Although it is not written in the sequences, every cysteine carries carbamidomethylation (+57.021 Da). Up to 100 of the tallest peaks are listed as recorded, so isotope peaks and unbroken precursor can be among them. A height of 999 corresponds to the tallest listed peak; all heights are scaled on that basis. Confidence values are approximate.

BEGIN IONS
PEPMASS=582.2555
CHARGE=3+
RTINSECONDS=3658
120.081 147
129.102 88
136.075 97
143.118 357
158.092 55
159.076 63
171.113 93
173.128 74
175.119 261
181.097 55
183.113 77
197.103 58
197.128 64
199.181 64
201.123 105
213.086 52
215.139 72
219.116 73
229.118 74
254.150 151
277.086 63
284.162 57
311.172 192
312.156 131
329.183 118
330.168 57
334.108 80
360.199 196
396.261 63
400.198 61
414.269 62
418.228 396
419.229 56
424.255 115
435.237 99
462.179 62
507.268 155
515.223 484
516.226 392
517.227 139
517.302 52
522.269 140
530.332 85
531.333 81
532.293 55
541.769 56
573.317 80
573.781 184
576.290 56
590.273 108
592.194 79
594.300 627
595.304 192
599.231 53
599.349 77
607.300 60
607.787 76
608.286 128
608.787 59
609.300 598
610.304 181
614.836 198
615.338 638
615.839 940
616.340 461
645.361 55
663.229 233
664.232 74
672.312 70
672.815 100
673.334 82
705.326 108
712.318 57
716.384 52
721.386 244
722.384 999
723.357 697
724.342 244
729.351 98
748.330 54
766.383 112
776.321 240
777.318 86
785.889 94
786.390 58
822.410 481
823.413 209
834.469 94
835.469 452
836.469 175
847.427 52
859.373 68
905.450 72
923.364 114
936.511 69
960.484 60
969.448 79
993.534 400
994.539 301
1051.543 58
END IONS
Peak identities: 175.119: y1; 360.199: y3; 507.268: y4; 594.300: y5; 822.410: y7; 969.448: y8; 541.769: y9^2+; 334.108: b3; 592.194: b5; 663.229: b6; 776.321: b7; 158.092: y1-NH3; 576.290: y5-H2O; 705.326: y6-H2O; 905.450: y8-CH4SO; 599.231: b6-CH4SO; 712.318: b7-CH4SO; 159.076: a2; 120.081: imm F; 595.304: y5 isotope; 664.232: b6 isotope; 777.318: b7 isotope; 823.413: y7 isotope
Call: ADM(ox)EEALM(ox)VESFGQR (confident, 99%)
Modified residues: oxidation on M3 and oxidation on M8 | Formula: C71H113N19O28S2 | Calculated mass: 1743.7444 Da | Precursor mass error: +0.2 ppm | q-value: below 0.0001 | Organism: Pisum sativum | Precursor neutral mass: 1743.745 Da

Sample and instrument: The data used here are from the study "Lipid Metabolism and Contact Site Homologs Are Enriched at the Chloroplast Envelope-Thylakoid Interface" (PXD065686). The sample under study is from Lathyrus oleraceus. Conditions of this sample: material: chloroplast membrane fraction; extract: sucrose gradient membrane fraction, in-gel tryptic digest. Digestion: trypsin. Acquired on Orbitrap Eclipse.